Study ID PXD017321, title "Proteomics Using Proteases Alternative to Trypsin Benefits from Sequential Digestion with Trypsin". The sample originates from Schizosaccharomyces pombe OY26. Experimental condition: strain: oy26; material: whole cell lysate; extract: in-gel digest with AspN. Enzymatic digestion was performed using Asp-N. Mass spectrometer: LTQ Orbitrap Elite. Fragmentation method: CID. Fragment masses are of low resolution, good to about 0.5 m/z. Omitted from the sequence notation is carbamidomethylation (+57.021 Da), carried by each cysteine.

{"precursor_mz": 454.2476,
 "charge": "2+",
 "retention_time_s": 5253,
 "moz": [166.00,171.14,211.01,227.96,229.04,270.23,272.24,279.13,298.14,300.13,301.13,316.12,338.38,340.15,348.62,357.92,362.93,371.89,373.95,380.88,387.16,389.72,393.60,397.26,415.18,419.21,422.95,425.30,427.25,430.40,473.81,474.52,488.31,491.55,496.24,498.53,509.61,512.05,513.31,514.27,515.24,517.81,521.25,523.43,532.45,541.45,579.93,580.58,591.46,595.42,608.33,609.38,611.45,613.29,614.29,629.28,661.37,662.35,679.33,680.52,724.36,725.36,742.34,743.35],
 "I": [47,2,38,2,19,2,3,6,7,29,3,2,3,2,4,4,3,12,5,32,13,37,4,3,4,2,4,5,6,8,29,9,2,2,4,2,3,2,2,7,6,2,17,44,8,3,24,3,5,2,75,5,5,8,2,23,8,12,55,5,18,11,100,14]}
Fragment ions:
  166.00 y1
  279.13 y2
  521.25 y4
  608.33 y5
  679.33 y6
  389.72 y7^2+
  229.04 b2
  300.13 b3
  387.16 b4
  515.24 b5
  629.28 b6
  742.34 b7
  371.89 b7^2+
  661.37 y6-18
  662.35 y6-17
  211.01 b2-18
  724.36 b7-18
  609.38 y5 isotope
  680.52 y6 isotope
  743.35 b7 isotope
Putative peptide: (+42.01)-SVASKNLF
Estimated probability: 0.99
Modified residues: acetylation on the N-terminus | Chemical formula: C41H66N10O13 | Precursor error: -0.5 ppm | Matched intensity: 65% | Bonds covered: 7 of 7 | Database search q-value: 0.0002 | Protein match: Ribosome-associated protein oga1 (oga1, O42914) | Position in protein: 2-9 | Organism: Schizosaccharomyces pombe